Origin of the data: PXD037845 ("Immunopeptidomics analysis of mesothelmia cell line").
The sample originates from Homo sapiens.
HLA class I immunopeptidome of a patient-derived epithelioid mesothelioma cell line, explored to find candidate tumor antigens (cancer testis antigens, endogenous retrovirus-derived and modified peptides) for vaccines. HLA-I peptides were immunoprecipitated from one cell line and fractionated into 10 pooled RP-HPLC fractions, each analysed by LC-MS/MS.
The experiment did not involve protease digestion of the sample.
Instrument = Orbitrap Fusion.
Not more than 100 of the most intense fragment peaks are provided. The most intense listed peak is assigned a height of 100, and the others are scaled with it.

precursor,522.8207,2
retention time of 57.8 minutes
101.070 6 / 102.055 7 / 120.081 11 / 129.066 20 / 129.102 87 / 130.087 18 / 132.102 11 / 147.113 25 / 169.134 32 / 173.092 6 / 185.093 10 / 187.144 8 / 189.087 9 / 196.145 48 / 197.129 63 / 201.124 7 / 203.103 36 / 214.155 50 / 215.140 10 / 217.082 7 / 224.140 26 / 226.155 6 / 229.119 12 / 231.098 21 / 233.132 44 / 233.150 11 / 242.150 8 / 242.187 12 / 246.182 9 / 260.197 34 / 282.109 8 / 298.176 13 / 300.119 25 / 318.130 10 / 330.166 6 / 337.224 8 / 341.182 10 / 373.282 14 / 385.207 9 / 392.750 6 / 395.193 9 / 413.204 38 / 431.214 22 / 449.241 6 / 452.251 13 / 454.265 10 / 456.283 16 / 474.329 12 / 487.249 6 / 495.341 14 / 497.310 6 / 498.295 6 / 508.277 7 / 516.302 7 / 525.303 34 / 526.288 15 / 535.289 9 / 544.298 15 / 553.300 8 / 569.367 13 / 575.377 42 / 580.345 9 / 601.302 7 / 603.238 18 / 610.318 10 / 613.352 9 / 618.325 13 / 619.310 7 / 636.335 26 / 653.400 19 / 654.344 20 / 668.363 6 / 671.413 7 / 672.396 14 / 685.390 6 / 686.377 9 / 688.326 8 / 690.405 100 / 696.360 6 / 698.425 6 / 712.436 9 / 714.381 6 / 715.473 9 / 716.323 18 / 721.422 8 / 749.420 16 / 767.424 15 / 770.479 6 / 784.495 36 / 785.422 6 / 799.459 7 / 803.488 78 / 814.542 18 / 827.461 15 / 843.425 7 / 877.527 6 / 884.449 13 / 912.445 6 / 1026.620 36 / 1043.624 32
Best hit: QIIDTTLLK (almost certain)
Chemical formula: C47H85N11O15; Explained intensity: 38%; Cleavages seen: 7 of 8; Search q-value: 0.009; Measured neutral mass: 1043.627 Da; Residues the ladder does not order: Q1-I2
Fragment annotation: 101.070 a_1, 129.102 y_1-H2O, 130.087 y_1-NH3, 147.113 y_1, 214.155 a_2, 224.140 b_2-H2O, 242.150 b_2, 242.187 y_2-H2O, 260.197 y_2, 300.119 internal DTT-H2O, 318.130 internal DTT, 330.166 internal IDT, 337.224 b_3-H2O, 373.282 y_3, 431.214 internal IDTT, 452.251 b_4-H2O, 474.329 y_4, 553.300 b_5-H2O, 575.377 y_5, 654.344 b_6-H2O, 672.396 y_6-H2O, 690.405 y_6, 767.424 b_7-H2O, 803.488 y_7
Likely interfering peptide: SEDDRLPVI/2 at m/z 522.27, with 132.102 y_1, 217.082 b_2, 603.238 b_5, 712.436 y_6, 716.323 b_6, 827.461 y_7, 912.445 b_8